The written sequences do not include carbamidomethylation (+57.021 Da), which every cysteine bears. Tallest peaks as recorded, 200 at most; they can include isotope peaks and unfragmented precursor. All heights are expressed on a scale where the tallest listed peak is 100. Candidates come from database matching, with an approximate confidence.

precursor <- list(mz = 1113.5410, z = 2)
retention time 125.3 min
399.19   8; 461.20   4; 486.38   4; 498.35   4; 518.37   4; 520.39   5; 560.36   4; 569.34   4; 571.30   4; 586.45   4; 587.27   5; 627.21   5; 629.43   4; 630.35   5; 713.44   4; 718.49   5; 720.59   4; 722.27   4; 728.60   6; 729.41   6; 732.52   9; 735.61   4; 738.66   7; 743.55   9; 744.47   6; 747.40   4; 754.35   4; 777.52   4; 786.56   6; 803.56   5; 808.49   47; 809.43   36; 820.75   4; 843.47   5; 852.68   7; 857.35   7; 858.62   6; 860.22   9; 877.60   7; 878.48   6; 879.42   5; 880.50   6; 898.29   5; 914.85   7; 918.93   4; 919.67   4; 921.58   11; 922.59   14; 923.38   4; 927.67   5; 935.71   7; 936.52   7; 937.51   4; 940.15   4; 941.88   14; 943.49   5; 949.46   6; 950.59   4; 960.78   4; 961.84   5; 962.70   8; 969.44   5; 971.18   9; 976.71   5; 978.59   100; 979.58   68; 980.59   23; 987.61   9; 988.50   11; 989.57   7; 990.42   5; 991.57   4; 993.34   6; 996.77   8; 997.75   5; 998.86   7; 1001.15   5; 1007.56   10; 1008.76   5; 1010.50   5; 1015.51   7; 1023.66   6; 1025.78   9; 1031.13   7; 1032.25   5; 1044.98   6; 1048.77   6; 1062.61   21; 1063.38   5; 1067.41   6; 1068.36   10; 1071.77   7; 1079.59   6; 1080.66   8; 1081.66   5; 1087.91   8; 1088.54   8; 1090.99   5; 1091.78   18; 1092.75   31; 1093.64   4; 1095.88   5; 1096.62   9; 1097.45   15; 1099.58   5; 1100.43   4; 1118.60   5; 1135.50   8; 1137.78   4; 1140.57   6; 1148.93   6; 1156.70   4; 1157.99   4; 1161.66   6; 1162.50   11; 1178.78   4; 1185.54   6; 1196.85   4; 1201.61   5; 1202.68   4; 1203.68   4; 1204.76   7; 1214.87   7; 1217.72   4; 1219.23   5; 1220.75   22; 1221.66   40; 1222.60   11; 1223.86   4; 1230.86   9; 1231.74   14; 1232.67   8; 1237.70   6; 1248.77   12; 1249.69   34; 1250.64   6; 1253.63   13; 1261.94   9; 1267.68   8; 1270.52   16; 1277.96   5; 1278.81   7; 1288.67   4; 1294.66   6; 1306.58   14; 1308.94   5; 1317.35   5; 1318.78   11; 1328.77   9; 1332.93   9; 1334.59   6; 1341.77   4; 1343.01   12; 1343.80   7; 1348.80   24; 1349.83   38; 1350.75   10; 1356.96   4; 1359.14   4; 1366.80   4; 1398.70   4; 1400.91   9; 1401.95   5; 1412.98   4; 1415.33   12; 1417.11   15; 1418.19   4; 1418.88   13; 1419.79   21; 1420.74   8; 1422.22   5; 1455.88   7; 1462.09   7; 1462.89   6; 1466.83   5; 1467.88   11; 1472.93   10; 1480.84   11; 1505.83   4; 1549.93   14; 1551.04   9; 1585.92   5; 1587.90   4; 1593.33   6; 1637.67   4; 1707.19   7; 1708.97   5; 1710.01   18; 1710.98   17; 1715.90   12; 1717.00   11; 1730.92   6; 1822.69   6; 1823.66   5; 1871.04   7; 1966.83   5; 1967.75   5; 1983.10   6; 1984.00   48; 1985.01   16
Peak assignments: 520.39 -> y4, 808.49 -> y7 +SSN, 921.58 -> y8 +I, 978.59 -> y9 +G, 1091.78 -> y10 +I, 1220.75 -> y11 +E, 1348.80 -> y12 +Q, 1708.97 -> y15 +CSL, 518.37 -> b5, 1135.50 -> b10, 1248.77 -> b11 +I, 1418.88 -> b13 +GI, 1505.83 -> b14 +S, 1203.68 -> y11-NH3, 996.77 -> y18-H2O++, 747.40 -> b7-H2O, 988.50 -> b9-H2O, 1118.60 -> b10-NH3, 1288.67 -> b12-NH3, 979.58 -> y9 iso1
Suggested sequence: SEGMICSLQEIGISSNYIPK
Reliability: 90%
PTMs: only the fixed ones
Monoisotopic mass: 2225.0708 Da
Precursor mass error: -1.5 ppm
Bond coverage: 9 of 19
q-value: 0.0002
Observed mass: 2225.067 Da

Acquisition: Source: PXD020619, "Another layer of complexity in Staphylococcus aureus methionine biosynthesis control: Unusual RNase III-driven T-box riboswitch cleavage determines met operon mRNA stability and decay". The sample comes from Staphylococcus aureus subsp. aureus str. Newman. Proteins were cut into peptides with trypsin. These are CID spectra. Fragment tolerance: 0.5 m/z.